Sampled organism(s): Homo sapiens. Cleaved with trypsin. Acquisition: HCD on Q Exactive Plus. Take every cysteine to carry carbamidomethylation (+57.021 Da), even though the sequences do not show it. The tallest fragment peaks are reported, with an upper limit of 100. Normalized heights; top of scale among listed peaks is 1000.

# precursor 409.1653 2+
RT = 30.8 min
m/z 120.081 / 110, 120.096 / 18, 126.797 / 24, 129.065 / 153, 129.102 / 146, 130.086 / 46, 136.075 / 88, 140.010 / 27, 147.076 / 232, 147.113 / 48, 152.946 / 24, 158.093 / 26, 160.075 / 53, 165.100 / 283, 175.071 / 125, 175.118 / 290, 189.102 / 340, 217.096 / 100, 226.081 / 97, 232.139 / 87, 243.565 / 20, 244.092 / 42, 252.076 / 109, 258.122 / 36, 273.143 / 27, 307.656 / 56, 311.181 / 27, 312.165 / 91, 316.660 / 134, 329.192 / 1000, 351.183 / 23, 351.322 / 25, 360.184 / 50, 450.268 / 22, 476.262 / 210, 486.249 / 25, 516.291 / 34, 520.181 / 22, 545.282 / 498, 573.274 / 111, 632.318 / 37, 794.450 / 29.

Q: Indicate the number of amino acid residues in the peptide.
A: 7 residues.

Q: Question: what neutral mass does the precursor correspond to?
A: Neutral mass = 2 × (m/z − 1.00728) = 816.316 Da.

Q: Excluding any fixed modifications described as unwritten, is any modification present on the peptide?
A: Yes. To be listed: phosphorylation on S3.

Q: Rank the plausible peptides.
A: SSS(+79.97)FPGR
Confidence: firm

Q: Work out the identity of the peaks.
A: y1 = 175.118 | y2 = 232.139 | y3 = 329.192 | y4 = 476.262 | b2 = 175.071 | y1-NH3 = 158.093 | y3-H2O = 311.181 | y3-NH3 = 312.165 | y5-H3PO4 = 545.282 | y5-H3PO4^2 = 273.143 | y6-H3PO4 = 632.318 | y6-H3PO4^2 = 316.660 | b3-H3PO4 = 244.092 | a2 = 147.076 | imm(F) = 120.081

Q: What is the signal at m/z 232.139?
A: That peak, m/z 232.139, is y2: the last 2 residues (GR), charge 1+.